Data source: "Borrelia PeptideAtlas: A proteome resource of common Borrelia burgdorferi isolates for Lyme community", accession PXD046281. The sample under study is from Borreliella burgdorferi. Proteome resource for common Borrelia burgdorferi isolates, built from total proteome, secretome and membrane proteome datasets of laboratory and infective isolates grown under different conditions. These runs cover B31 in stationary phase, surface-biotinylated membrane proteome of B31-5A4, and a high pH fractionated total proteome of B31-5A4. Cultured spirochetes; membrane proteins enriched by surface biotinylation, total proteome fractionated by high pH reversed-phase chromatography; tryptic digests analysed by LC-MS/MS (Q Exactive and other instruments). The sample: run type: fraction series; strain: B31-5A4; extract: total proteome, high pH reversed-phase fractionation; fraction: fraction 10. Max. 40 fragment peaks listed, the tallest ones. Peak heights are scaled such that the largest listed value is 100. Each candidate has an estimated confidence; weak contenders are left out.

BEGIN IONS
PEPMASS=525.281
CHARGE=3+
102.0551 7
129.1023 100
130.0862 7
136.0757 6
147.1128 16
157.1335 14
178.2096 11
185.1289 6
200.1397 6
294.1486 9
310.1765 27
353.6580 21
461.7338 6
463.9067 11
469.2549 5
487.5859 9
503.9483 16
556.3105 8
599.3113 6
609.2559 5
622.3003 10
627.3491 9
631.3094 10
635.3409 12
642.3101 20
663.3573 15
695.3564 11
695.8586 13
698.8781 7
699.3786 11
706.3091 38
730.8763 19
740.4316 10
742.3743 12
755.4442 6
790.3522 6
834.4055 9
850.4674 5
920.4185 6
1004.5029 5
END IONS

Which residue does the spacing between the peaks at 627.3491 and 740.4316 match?
The difference is 113.0825, which corresponds to leucine or isoleucine (L/I), residue mass 113.0841.

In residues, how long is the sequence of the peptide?
It has 14 residues.

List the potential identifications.
LAKEQGIKPGEEM(ox)K, 99%

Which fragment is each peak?
102.06 -> imm E | 129.10 -> y1-H2O | 130.09 -> y1-NH3 | 147.11 -> y1 | 157.13 -> a2 | 185.13 -> b2 | 294.15 -> y2 | 353.66 -> y6²⁺ | 463.91 -> y12³⁺ | 487.59 -> y13³⁺ | 503.95 -> precursor-CH4SO³⁺ | 599.31 -> y11-CH4SO²⁺ | 609.26 -> y5 | 622.30 -> y11-H2O²⁺ | 627.35 -> b6 | 631.31 -> y11²⁺ | 642.31 -> y6-CH4SO | 663.36 -> y12-CH4SO²⁺ | 695.36 -> y12²⁺ | 695.86 -> y12²⁺ 13C | 698.88 -> y13-CH4SO²⁺ | 699.38 -> y13-CH4SO²⁺ 13C | 706.31 -> y6 | 730.88 -> y13²⁺ | 740.43 -> b7 | 834.41 -> y7 | 1004.50 -> y9